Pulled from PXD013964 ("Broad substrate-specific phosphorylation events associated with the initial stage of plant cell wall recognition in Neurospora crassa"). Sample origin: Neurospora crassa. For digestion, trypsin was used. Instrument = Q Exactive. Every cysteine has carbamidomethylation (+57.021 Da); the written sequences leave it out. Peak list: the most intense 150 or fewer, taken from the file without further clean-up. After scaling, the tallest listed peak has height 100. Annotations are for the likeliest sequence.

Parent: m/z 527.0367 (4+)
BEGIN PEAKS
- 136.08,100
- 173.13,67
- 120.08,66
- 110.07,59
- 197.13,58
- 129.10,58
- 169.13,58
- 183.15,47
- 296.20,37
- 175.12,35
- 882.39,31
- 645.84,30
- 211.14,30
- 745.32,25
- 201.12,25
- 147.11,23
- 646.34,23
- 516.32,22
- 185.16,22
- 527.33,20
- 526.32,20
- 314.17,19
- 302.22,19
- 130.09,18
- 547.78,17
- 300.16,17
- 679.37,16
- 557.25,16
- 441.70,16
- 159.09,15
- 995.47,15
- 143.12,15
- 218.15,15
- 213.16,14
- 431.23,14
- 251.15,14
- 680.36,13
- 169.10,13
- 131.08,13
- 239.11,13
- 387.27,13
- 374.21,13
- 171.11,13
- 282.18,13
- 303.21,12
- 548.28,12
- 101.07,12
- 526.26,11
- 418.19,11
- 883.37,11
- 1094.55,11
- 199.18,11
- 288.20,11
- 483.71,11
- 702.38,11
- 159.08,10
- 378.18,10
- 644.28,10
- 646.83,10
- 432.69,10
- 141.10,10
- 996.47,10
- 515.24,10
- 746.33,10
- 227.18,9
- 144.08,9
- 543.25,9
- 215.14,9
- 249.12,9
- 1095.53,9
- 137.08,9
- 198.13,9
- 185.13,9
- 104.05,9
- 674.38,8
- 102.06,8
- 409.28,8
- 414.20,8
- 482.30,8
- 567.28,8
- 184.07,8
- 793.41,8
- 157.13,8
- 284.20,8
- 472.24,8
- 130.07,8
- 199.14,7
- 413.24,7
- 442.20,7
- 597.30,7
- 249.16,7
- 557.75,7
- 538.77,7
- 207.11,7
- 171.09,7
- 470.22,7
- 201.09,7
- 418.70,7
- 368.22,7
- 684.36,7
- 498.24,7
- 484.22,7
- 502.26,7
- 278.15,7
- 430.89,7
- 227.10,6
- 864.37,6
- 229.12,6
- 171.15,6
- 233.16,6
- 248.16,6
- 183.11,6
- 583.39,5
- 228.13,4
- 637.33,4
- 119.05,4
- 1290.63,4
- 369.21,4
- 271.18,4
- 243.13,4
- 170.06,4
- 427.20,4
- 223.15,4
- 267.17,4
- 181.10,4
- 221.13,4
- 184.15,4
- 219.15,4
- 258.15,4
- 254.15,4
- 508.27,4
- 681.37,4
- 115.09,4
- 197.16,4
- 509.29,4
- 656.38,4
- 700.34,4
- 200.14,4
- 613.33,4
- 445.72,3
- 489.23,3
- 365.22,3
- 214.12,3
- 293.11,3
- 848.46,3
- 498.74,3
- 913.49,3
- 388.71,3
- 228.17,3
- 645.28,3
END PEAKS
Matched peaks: none made
Assignment: no peptide assigned
Observed mass: 2104.118 Da